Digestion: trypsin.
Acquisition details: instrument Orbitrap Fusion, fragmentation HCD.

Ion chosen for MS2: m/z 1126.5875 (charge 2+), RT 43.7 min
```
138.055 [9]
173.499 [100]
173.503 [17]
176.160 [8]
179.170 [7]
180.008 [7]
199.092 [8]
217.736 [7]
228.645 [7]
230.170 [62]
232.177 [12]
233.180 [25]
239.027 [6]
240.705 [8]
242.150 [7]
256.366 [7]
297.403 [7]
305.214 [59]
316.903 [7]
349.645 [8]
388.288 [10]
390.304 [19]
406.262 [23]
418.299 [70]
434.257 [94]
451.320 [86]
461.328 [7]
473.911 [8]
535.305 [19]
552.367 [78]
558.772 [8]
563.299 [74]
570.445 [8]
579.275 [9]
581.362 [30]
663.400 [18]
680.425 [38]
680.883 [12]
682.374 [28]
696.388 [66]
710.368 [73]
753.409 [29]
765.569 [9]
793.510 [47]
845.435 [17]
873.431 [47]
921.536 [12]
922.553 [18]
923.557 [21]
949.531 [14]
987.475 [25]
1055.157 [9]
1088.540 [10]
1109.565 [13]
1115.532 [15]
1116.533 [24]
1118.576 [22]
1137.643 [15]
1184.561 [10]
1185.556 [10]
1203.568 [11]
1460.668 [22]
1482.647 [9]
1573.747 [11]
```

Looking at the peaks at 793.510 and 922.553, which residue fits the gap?
The peaks are 129.043 apart, matching glutamate (E) with residue mass 129.043.

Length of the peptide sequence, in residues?
Residue count: 13.

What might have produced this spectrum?
[+304.2071]-EEFYNQSQELQTK[+304.2071]
Estimated confidence: 99%
Alternatives: -

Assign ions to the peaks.
451.320 -> y1, 552.367 -> y2, 680.425 -> y3, 793.510 -> y4, 922.553 -> y5, 1137.643 -> y7, 845.435 -> y11^2, 434.257 -> b1, 563.299 -> b2, 710.368 -> b3, 873.431 -> b4, 987.475 -> b5, 1115.532 -> b6, 663.400 -> y3-NH3, 1184.561 -> b7-H2O, 406.262 -> a1, 535.305 -> a2, 682.374 -> a3, 242.150 -> internal LQ, 305.214 -> whole tag, 923.557 -> y5 M+1, 1185.556 -> b7-H2O M+1

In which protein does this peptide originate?
Hamartin (Tsc1, Q9Z136), residues 787 to 799.